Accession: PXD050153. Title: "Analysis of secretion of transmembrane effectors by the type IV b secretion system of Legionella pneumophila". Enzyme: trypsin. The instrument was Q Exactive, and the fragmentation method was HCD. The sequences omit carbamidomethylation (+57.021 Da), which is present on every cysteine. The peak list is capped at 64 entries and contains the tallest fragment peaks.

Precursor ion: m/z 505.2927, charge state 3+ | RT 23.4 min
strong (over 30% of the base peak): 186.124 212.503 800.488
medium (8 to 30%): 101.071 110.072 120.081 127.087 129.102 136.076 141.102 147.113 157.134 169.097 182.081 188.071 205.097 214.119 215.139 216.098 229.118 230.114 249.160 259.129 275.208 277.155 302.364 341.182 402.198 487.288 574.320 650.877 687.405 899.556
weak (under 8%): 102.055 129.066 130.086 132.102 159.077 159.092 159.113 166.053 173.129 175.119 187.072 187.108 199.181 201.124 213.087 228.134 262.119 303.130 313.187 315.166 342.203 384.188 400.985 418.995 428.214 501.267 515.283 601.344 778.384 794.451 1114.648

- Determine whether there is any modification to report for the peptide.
  Nope.

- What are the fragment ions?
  {"147.113": "y1", "275.208": "y2", "487.288": "y4", "574.320": "y5", "687.405": "y6", "800.488": "y7", "899.556": "y8", "1114.648": "y10", "601.344": "y11++", "650.877": "y12++", "214.119": "b2", "313.187": "b3", "129.102": "y1-H2O", "130.086": "y1-NH3", "187.108": "y3-NH3++", "186.124": "a2", "173.129": "internal LS-CO", "201.124": "internal LS", "213.087": "internal PD", "216.098": "internal SQ", "228.134": "internal QV", "303.130": "internal SSQ", "315.166": "internal SQV", "341.182": "internal PDK", "402.198": "internal VSSQ", "428.214": "internal SPDK", "101.071": "imm. Q"}

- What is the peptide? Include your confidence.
  NVVSSQVLLSPDKK
Confidence: 99%

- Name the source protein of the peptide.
  Outer membrane protein assembly factor BamA (yaeT, A0A378K4Y5), residues 261 to 274; the same sequence is also encoded elsewhere (other genes: 2).

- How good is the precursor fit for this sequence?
  Since the calculated m/z is 505.2910, the error works out to +3.4 ppm.

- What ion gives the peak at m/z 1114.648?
  You are looking at y10 at m/z 1114.648, which corresponds to the last 10 residues (SQVLLSPDKK), charge 1+.

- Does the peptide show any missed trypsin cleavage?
  The enzyme failed to cut after K13, giving a count of 1.